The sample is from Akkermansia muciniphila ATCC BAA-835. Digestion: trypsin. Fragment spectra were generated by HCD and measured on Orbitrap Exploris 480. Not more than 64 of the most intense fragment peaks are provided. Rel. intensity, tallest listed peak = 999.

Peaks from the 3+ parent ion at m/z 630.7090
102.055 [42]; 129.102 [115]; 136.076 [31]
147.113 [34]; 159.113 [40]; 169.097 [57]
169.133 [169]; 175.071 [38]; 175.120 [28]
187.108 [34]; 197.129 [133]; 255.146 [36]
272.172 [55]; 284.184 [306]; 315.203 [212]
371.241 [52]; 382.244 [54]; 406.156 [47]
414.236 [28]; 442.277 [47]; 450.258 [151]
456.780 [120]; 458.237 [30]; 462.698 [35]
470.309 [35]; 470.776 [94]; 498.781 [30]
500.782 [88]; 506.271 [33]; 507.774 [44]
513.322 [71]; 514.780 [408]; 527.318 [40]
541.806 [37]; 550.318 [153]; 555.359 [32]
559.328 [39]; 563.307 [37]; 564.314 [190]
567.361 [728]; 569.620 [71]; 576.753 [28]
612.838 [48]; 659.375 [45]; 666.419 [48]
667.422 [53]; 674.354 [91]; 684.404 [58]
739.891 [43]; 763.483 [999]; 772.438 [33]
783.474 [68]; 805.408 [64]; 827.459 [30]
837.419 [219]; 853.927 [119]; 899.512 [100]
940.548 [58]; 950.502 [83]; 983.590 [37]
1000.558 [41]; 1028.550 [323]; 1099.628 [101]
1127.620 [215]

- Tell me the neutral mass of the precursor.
  The neutral mass is 1889.105 Da, from (m/z − 1.00728) × 3.

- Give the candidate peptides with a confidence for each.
  KFRIPAADEVPVPVVPR (confidence 90%)

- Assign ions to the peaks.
  763.483 -> y7; 567.361 -> y5; 514.780 -> b9(2+); 1028.550 -> b9; 284.184 -> y5(2+); 1127.620 -> b10; 564.314 -> b10(2+); 169.133 -> int. VP-CO; 450.258 -> b8(2+); 197.129 -> int. VP; 1099.628 -> a10; 899.512 -> b8; 169.097 -> int. PA; 272.172 -> y2; 382.244 -> y7(2+); 371.241 -> y3; 612.838 -> b11(2+); 102.055 -> imm E; 1000.558 -> a9; 255.146 -> y2-NH3; 470.309 -> y4; 506.271 -> b9-NH3(2+); 175.120 -> y1
Likely co-fragmented peptide: SSVKKEPALIYDMLPAK (3+, m/z 630.68): 147.113 -> y1; 175.071 -> b2; 315.203 -> y3; 559.328 -> y5; 659.375 -> b6; 674.354 -> y6; 827.459 -> b8; 837.419 -> y7; 940.548 -> b9; 950.502 -> y8